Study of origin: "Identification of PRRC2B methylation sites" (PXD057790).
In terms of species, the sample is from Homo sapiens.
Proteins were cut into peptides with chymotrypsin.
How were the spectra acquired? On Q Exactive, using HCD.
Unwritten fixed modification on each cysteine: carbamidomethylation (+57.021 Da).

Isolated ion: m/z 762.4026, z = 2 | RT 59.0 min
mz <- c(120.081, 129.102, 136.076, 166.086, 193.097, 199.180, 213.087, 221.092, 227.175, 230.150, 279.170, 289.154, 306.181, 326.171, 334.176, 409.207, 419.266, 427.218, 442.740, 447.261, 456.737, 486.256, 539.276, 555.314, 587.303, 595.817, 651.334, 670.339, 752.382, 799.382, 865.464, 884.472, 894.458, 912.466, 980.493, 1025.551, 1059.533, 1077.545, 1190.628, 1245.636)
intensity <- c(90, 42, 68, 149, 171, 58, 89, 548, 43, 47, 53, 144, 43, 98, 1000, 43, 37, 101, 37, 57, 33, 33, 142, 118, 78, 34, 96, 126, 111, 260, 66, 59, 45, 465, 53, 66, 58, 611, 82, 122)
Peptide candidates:
1) GYILPDITKDELF [0.99]
Molecular formula: C72H110N14O22; Monoisotopic mass: 1522.7919 Da; Mass error: -0.8 ppm; Bonds covered: 9 of 12; Source protein: Large ribosomal subunit protein uL15m (MRPL15, Q9P015); Protein positions: 241-253; Measured neutral mass: 1522.791 Da; Order not shown by the fragments: G1-Y2, K9-E11
Annotation: 120.081 Imm-F, 136.076 Imm-Y, 166.086 y1, 193.097 a2, 199.180 internal IL-CO, 213.087 internal PD, 221.092 b2, 227.175 internal IL, 230.150 internal TK, 279.170 y2, 306.181 a3, 326.171 internal LPD, 334.176 b3, 419.266 a4, 427.218 internal PDIT, 447.261 b4, 486.256 internal KDEL, 539.276 y9(2+), 555.314 internal PDITK, 587.303 y10-NH3(2+), 595.817 y10(2+), 651.334 y5, 670.339 internal PDITKD, 752.382 y6, 865.464 y7, 980.493 y8, 1059.533 y9-H2O, 1077.545 y9, 1190.628 y10, 1245.636 b11